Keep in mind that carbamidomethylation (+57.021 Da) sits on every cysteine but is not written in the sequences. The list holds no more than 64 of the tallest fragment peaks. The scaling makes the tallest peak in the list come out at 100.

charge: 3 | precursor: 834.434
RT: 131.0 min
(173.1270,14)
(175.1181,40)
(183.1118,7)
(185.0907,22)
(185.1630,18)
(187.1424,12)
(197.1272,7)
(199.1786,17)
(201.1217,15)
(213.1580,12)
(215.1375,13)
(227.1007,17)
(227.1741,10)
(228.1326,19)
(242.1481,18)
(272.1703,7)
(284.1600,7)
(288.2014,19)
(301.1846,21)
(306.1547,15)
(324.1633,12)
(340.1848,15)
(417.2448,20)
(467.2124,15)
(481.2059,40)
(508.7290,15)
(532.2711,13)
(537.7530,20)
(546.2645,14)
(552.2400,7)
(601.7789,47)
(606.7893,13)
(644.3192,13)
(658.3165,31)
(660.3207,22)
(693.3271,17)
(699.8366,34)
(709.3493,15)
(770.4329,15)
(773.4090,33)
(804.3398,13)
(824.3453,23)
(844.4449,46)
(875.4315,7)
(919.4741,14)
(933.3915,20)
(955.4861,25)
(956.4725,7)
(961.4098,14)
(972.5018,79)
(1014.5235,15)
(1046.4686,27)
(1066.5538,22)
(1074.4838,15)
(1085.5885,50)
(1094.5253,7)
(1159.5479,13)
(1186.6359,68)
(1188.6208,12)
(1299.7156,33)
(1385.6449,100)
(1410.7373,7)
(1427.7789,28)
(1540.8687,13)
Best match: VSHEENQHLQLTIQALQDELR (confidence 99%)
Modified residues: none | Theoretical neutral mass: 2500.2670 Da | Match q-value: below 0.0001 | Observed mass: 2500.280 Da
Marked peaks: 972.5018 (y8) | 1186.6359 (y10) | 1085.5885 (y9) | 601.7789 (b10++) | 844.4449 (y7) | 175.1181 (y1) | 481.2059 (b8++) | 699.8366 (b12-H2O++) | 773.4090 (y6) | 1299.7156 (y11) | 658.3165 (b11++) | 1427.7789 (y12) | 955.4861 (y8-NH3) | 824.3453 (b7) | 660.3207 (y5) | 537.7530 (b9++) | 417.2448 (y3) | 288.2014 (y2) | 242.1481 (int(LQ)) | 1074.4838 (b9) | 306.1547 (b3-H2O) | 961.4098 (b8) | 215.1375 (int(LT)) | 532.2711 (y4) | 1540.8687 (y13) | 324.1633 (b3) | 187.1424 (int(LT-CO)) | 1410.7373 (y12-NH3) | 197.1272 (int(LT-H2O))

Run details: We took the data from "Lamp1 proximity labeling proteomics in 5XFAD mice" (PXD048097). Taxonomy: Mus musculus. The sample: treatment: proximity labeling with Lamp1 bait. Cleaved with trypsin. Acquisition: HCD on Q Exactive.